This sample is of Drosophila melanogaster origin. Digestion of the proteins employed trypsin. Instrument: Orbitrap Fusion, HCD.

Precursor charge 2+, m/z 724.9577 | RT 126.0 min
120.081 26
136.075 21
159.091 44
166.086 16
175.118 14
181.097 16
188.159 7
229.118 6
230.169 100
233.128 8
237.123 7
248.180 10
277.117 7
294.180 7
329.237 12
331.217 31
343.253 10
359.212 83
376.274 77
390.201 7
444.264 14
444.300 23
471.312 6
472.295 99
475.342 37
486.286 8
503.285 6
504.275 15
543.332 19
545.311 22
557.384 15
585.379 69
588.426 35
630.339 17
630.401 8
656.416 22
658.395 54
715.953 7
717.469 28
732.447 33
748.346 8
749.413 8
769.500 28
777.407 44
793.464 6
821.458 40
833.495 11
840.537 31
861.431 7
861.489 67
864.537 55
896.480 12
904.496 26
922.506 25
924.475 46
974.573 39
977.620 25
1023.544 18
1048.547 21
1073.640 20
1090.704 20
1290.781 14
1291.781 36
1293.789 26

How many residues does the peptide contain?
The peptide has 8 residues.

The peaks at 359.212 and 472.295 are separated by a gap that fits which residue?
With a residue mass of 113.084, leucine or isoleucine (L/I) matches the gap of 113.083.

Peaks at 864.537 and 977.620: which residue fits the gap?
The interval measures 113.083 and matches leucine or isoleucine (L/I), residue mass 113.084.

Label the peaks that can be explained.
376.274,y1 +K[TMT6plex]
475.342,y2 +V
588.426,y3 +L
717.469,y4 +E
864.537,y5 +F
977.620,y6 +I
1090.704,y7 +L
359.212,b1 +[TMT6plex]-E
472.295,b2 +L
585.379,b3 +I
732.447,b4 +F
861.489,b5 +E
974.573,b6 +L
1073.640,b7 +V
331.217,a1
444.300,a2
557.384,a3
833.495,a5
715.953,prec-H2O(2+)
277.117,FE internal
390.201,IFE internal
503.285,LIFE internal
120.081,immonium F
230.169,cleaved tag

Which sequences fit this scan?
[TMT6plex]-ELIFELVK[TMT6plex]
ID confidence: 0.99
Alternative assignments: nothing close

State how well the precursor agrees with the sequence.
The theoretical value, m/z 724.9601, yields a relative error of -3.3 ppm.